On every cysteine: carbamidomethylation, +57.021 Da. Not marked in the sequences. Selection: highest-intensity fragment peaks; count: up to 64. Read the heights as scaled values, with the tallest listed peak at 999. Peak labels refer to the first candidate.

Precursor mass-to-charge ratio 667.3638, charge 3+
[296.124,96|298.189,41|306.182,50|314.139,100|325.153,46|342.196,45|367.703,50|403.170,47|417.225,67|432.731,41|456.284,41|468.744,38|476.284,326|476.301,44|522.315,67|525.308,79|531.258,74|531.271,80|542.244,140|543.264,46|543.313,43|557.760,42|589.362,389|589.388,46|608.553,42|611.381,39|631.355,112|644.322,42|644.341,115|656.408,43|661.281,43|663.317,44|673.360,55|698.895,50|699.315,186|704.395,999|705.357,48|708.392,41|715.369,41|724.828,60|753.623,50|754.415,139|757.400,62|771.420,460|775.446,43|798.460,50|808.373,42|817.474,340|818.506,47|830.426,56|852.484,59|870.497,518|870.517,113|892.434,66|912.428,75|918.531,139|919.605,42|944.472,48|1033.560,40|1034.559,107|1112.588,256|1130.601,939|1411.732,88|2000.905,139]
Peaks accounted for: none
Sequence: unidentified
Neutral mass: 1999.070 Da

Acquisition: Peptides were produced with trypsin as the protease. The experiment used timsTOF Pro as its mass spectrometer.